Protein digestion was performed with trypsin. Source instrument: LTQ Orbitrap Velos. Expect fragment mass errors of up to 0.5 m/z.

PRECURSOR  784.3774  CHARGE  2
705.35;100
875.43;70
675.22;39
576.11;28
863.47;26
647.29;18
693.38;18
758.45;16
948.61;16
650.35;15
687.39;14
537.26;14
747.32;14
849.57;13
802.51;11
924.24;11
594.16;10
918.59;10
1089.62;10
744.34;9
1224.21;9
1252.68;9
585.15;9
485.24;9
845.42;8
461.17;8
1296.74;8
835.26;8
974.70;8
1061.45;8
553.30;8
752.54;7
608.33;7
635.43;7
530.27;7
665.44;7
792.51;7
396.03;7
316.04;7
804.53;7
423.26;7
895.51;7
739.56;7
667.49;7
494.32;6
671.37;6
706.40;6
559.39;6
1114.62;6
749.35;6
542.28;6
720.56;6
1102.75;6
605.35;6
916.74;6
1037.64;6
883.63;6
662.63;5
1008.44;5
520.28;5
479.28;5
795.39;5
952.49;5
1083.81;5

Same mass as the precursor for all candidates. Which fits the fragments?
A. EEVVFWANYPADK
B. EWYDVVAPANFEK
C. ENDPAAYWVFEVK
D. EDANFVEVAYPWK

Final answer: B, EWYDVVAPANFEK.

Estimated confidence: very strong
Peak annotations: 316.04 = b2; 423.26 = y3; 461.17 = b3-H2O; 479.28 = b3; 520.28 = y4-NH3; 537.26 = y4; 576.11 = b4-H2O; 594.16 = b4; 608.33 = y5; 665.44 = a5; 675.22 = b5-H2O; 687.39 = y6-H2O; 693.38 = b5; 705.35 = y6; 706.40 = y6+i; 758.45 = y7-H2O; 792.51 = b6; 845.42 = b7-H2O; 863.47 = b7; 875.43 = y8; 974.70 = y9; 1089.62 = y10; 1252.68 = y11